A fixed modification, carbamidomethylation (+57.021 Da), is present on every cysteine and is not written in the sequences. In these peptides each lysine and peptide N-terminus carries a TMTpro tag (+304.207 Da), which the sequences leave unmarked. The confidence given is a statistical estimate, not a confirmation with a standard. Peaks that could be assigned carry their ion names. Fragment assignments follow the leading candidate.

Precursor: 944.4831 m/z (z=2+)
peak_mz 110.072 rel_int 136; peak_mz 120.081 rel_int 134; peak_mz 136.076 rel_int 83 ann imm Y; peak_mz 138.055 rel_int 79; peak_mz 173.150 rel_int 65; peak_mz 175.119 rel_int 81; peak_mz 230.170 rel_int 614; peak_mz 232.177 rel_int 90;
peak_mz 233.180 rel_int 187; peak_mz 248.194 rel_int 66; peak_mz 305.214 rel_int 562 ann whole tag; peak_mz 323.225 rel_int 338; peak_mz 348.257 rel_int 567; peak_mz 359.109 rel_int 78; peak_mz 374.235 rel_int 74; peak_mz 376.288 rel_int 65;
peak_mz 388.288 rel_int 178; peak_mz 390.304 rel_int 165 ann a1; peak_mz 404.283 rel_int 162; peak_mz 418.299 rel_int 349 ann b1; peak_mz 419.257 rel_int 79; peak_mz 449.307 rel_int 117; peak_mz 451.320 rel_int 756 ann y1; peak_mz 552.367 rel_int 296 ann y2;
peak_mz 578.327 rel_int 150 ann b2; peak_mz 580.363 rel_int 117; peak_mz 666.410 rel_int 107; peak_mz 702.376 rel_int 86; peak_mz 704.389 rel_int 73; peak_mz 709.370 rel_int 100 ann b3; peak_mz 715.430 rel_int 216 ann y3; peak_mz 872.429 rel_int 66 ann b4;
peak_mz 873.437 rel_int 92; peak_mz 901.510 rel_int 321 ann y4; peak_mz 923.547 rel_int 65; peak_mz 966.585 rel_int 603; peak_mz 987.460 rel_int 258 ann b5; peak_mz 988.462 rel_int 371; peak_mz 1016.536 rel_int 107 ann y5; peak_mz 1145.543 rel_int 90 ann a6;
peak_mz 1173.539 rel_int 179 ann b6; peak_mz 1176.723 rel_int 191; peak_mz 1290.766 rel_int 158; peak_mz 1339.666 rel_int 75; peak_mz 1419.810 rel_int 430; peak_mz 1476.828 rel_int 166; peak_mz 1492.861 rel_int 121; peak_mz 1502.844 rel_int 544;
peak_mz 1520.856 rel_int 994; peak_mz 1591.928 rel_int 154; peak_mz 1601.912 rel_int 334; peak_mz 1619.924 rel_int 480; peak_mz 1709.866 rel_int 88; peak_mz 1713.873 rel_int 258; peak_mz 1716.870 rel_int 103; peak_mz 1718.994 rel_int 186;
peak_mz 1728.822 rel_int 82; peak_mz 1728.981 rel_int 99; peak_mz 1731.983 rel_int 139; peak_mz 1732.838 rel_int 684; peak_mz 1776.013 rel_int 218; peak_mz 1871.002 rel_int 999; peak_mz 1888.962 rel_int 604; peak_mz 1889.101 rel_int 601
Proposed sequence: LCMYDWYTK
Est. probability: 99%
Chemical formula: C75[13C]14H132N14[15N]4O22S2
Calculated monoisotopic mass: 1886.9556 Da
Error: -2.1 ppm
Intensity explained: 23%
Bond coverage: 8 of 8
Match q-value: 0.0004
Organism: Python bivittatus
Residues whose order the peaks leave open: none

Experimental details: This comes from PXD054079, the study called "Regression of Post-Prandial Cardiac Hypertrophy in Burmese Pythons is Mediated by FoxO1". Origin (species): Python bivittatus. The sample: material: heart ventricle tissue; mixed: pooled feeding timepoints (TMT multiplex). Cleaved with trypsin. The peptides were measured on Q Exactive HF-X. Multiply charged fragments may be listed at their singly charged m/z, since the data were charge-deconvoluted.